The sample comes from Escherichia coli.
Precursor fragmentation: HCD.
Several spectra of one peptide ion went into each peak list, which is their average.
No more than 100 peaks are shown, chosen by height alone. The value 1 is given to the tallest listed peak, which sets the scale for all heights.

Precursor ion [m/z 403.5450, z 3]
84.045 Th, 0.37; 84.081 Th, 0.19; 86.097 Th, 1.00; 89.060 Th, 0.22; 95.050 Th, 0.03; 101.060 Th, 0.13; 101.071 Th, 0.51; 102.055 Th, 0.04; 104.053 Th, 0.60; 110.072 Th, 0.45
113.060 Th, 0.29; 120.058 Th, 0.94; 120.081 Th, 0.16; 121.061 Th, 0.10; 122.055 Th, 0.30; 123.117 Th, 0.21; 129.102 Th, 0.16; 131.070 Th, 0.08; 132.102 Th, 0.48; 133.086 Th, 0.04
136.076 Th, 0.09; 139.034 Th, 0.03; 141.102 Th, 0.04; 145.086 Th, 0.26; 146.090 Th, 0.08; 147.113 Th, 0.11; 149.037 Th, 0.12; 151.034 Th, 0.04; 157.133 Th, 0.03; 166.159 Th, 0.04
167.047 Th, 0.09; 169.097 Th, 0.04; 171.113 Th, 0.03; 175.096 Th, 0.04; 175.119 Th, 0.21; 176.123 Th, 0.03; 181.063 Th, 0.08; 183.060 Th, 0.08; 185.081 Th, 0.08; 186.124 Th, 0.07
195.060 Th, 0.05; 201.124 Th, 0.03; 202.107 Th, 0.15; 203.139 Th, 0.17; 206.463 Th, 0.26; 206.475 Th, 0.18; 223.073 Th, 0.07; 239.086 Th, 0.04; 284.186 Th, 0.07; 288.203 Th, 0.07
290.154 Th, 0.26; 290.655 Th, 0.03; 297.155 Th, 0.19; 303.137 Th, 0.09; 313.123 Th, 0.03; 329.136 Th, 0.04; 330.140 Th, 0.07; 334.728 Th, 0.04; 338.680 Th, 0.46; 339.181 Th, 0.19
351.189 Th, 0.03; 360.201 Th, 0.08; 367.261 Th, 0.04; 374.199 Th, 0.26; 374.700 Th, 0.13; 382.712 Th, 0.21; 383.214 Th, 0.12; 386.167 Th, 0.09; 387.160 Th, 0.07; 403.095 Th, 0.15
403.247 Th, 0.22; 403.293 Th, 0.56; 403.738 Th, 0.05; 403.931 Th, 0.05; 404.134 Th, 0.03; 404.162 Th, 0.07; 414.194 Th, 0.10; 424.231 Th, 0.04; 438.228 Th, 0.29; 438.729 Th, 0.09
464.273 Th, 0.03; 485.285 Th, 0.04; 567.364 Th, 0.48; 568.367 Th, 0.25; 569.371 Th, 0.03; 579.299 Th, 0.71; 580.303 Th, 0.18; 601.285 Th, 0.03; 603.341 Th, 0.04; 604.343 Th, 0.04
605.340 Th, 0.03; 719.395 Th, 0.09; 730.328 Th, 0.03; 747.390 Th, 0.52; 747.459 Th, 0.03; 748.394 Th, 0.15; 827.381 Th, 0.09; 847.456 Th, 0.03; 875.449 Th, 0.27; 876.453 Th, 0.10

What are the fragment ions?
immonium Q-NH3 = 84.05 | immonium L/I = 86.10 | immonium Q = 101.07 | immonium M = 104.05 | immonium H = 110.07 | y1 = 132.10 | y2 = 203.14 | b5++ = 290.15 | b5++ isotope = 290.66 | internal PAQ = 297.16 | b6++ = 338.68 | b6++ isotope = 339.18 | b3 = 351.19 | b7++ = 374.20 | b7++ isotope = 374.70 | b8++ = 438.23 | b8++ isotope = 438.73 | b4 = 464.27 | b5 = 579.30 | b5 isotope = 580.30 | a7 = 719.40 | b7 = 747.39 | b7 isotope = 748.39 | a8 = 847.46 | b8 = 875.45 | b8 isotope = 876.45

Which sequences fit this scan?
RHGLDPAQMAL, very high

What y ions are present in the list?
y1 and y2.

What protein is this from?
Protein tas (tas, P0A9T4), residues 283 to 293.